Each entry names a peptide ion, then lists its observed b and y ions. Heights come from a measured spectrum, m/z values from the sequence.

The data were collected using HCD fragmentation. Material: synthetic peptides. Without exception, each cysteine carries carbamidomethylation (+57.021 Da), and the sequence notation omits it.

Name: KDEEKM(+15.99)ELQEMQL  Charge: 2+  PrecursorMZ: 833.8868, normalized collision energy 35
132.1019|24 <y1>
244.1292|52 <b2>
260.1605|93 <y2>
373.1718|35 <b3>
391.2010|24 <y3>
502.2144|65 <b4>
574.2686|26 <b9²⁺>
630.3093|100 <b5>
638.7899|63 <b10²⁺>
648.3021|17 <y5>
704.3102|17 <b11²⁺>
768.3395|22 <b12²⁺>
777.3447|17 <b6>
906.3873|52 <b7>
1019.4714|52 <b8>
1147.5299|43 <b9>

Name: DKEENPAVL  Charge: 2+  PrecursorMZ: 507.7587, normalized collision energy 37
132.1019|22 <y1>
231.1703|15 <y2>
244.1292|5 <b2>
308.6323|8 <b5²⁺>
357.1587|4 <b6²⁺>
399.2602|2 <y4>
502.2144|8 <b4>
616.2573|100 <b5>
713.3101|1 <b6>
784.3472|21 <b7>
883.4156|3 <b8>

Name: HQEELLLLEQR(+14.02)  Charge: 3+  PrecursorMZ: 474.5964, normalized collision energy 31
189.1346|10 <y1>
262.6086|2 <b4²⁺>
266.1248|15 <b2>
280.1635|6 <y4²⁺>
317.1932|39 <y2>
319.1506|2 <b5²⁺>
336.7056|2 <y5²⁺>
395.1674|5 <b3>
446.2358|67 <y3>
524.2100|39 <b4>
559.3198|100 <y4>
637.2940|84 <b5>
672.4039|58 <y5>
750.3781|67 <b6>
785.4880|8 <y6>
863.4622|17 <b7>

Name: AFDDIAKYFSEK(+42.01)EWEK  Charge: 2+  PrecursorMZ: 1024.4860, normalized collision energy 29
147.1128|22 <y1>
219.1128|34 <b2>
276.1554|22 <y2>
334.1397|24 <b3>
449.1667|100 <b4>
462.2347|43 <y3>
562.2507|37 <b5>
591.2773|23 <y4>
633.2878|29 <b6>
708.3457|16 <y10²⁺>
743.8643|13 <y11²⁺>
761.3828|35 <y5>
800.4063|14 <y12²⁺>
857.9198|18 <y13²⁺>
886.9119|3 <b14²⁺>
890.4254|14 <y6>
915.4332|14 <y14²⁺>
924.4462|29 <b8>
951.4332|4 <b15²⁺>
977.4575|51 <y7>
988.9675|4 <y15²⁺>
1071.5145|19 <b9>
1124.5259|59 <y8>
1287.5892|96 <y9>
1415.6842|31 <y10>
1486.7213|42 <y11>
1586.7373|9 <b13>
1772.8167|4 <b14>

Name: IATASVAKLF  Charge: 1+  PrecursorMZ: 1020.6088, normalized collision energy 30
185.1284|7 <b2>
279.1703|8 <y2>
286.1761|12 <b3>
357.2133|12 <b4>
407.2653|39 <y3>
444.2453|19 <b5>
478.3024|31 <y4>
543.3137|27 <b6>
577.3708|6 <y5>
614.3508|22 <b7>
664.4028|7 <y6>
735.4399|3 <y7>
742.4457|25 <b8>
836.4876|6 <y8>
855.5298|100 <b9>
907.5247|2 <y9>

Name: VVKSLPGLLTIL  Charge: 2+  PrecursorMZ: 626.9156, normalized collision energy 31
132.1019|12 <y1>
199.1441|42 <b2>
245.1860|86 <y2>
327.2391|8 <b3>
346.2336|15 <y3>
397.7604|46 <b8²⁺>
414.2711|12 <b4>
454.3024|27 <b9²⁺>
459.3177|7 <y4>
504.8262|49 <b10²⁺>
527.3552|57 <b5>
624.4079|3 <b6>
681.4294|16 <b7>
726.4760|46 <y7>
794.5134|100 <b8>
839.5601|3 <y8>
907.5975|42 <b9>
1008.6452|73 <b10>
1054.6870|16 <y10>
1121.7292|4 <b11>

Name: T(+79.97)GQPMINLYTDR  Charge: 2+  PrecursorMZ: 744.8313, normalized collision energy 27
175.1190|3 <y1>
239.0428|1 <b2>
367.1013|16 <b3>
391.1936|2 <y3>
554.2569|4 <y4>
561.7842|35 <y9²⁺>
667.3409|3 <y5>
781.3839|8 <y6>
894.4680|6 <y7>
1025.5084|2 <y8>
1122.5612|100 <y9>

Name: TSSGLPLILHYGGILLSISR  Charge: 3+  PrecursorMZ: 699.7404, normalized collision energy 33
175.1190|5 <y1>
189.0870|24 <b2>
262.1510|5 <y2>
333.1405|8 <b4>
375.2350|1 <y3>
446.2245|7 <b5>
462.2671|14 <y4>
575.3511|14 <y5>
608.3458|21 <y11²⁺>
664.8879|10 <y12²⁺>
688.4352|14 <y6>
721.4299|12 <y13²⁺>
777.9719|6 <y14²⁺>
801.5193|2 <y7>
826.4984|100 <y15²⁺>
858.5407|9 <y8>
883.0403|3 <y16²⁺>
911.5511|9 <y17²⁺>
915.5622|46 <y9>
955.0671|28 <y18²⁺>
998.5831|4 <y19²⁺>
1078.6255|49 <y10>
1215.6844|43 <y11>
1328.7686|23 <y12>
1441.8525|3 <y13>

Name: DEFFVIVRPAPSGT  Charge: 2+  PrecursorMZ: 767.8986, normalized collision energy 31
245.0768|28 <b2>
392.1452|43 <b3>
539.2136|26 <b4>
638.2820|20 <b5>
685.3628|100 <y7>
751.3661|7 <b6>
784.4312|39 <y8>
897.5153|48 <y9>
996.5837|16 <y10>
1143.6521|5 <y11>

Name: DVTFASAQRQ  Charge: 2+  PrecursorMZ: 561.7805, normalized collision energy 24
147.0764|5 <y1>
215.1026|48 <b2>
303.1775|11 <y2>
316.1503|45 <b3>
330.6748|1 <y6²⁺>
404.2090|8 <y7²⁺>
431.2361|17 <y3>
454.7329|39 <y8²⁺>
463.2187|12 <b4>
488.7460|5 <b9²⁺>
502.2732|26 <y4>
534.2559|20 <b5>
589.3052|85 <y5>
621.2878|4 <b6>
660.3423|100 <y6>
692.3250|1 <b7>
807.4108|52 <y7>
908.4584|44 <y8>
976.4847|4 <b9>

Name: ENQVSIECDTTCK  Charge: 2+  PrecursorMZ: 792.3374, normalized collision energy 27
147.1128|2 <y1>
244.0928|8 <b2>
307.1435|7 <y2>
372.1514|38 <b3>
408.1911|13 <y3>
471.2198|14 <b4>
509.2388|8 <y4>
558.2518|3 <b5>
624.2657|6 <y5>
670.7947|4 <y11²⁺>
784.2964|22 <y6>
913.3390|46 <y7>
1026.4231|23 <y8>
1113.4551|100 <y9>
1212.5236|25 <y10>
1340.5820|3 <y11>

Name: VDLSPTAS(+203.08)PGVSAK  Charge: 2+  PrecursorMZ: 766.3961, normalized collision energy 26
147.1128|2 <y1>
215.1026|23 <b2>
218.1499|2 <y2>
305.1819|13 <y3>
328.1867|49 <b3>
415.2187|79 <b4>
512.2715|3 <b5>
558.3246|45 <y6>
559.2904|60 <y10²⁺>
602.8064|8 <y11²⁺>
613.3192|3 <b6>
659.3484|3 <y12²⁺>
684.3563|6 <b7>
848.4360|12 <y7>
919.4731|6 <y8>
1020.5208|6 <y9>
1117.5735|100 <y10>
1204.6056|23 <y11>
1317.6897|2 <y12>

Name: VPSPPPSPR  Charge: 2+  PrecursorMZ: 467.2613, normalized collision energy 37
175.1190|4 <y1>
197.1284|14 <b2>
228.6319|5 <y4²⁺>
272.1717|3 <y2>
277.1583|56 <y5²⁺>
284.1605|4 <b3>
325.6847|100 <y6²⁺>
359.2037|2 <y3>
369.2007|2 <y7²⁺>
417.7271|2 <y8²⁺>
456.2565|41 <y4>
553.3093|63 <y5>
650.3621|49 <y6>
737.3940|46 <y7>
834.4468|10 <y8>

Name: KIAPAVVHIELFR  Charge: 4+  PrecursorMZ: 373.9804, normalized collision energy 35
175.1190|22 <y1>
242.1863|6 <b2>
313.2234|71 <b3>
322.1874|12 <y2>
394.2328|2 <y10³⁺>
407.7321|100 <y6²⁺>
410.2762|15 <b4>
435.2714|21 <y3>
457.2664|17 <y7²⁺>
481.3133|17 <b5>
506.8005|6 <y8²⁺>
542.3191|6 <y9²⁺>
564.3140|61 <y4>
677.3981|91 <y5>
814.4570|35 <y6>
913.5254|8 <y7>